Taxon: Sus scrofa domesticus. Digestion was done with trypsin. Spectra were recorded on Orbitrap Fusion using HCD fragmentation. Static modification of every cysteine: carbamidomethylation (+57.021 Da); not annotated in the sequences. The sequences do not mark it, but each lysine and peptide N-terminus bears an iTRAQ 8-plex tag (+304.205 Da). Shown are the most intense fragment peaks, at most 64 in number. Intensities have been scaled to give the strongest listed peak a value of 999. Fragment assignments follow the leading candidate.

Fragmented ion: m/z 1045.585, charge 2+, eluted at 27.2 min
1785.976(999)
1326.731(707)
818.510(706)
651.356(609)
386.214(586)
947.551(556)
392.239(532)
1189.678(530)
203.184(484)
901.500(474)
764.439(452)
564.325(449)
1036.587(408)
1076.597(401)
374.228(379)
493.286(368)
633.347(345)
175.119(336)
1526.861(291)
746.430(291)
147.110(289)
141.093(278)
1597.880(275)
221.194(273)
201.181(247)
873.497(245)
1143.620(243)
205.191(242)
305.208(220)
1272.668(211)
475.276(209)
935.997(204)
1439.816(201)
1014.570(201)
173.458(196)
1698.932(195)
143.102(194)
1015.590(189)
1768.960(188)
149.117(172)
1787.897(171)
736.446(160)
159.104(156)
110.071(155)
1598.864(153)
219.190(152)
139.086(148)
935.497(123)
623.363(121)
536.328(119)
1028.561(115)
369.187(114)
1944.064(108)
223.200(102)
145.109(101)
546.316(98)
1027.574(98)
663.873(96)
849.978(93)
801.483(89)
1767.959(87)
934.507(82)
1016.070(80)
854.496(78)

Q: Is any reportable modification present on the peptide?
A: No, none.

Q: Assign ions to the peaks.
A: y1 = 175.119; y3 = 386.214; y4 = 818.510; y5 = 947.551; y6 = 1076.597; y7 = 1189.678; y8 = 1326.731; y8^2 = 663.873; y9 = 1439.816; y10 = 1526.861; y11 = 1597.880; y12 = 1698.932; y12^2 = 849.978; b1 = 392.239; b2 = 493.286; b3 = 564.325; b4 = 651.356; b5 = 764.439; b6 = 901.500; b7 = 1014.570; b8 = 1143.620; b9 = 1272.668; y3-NH3 = 369.187; y4-NH3 = 801.483; b2-H2O = 475.276; b3-H2O = 546.316; b4-H2O = 633.347; b5-H2O = 746.430; a3 = 536.328; a4 = 623.363; a5 = 736.446; a6 = 873.497; prec-H2O^2 = 1036.587; imm(H) = 110.071; tag ion = 305.208

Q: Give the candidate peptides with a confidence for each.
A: STASLHLEEKPNR
Confidence in the match: 0.99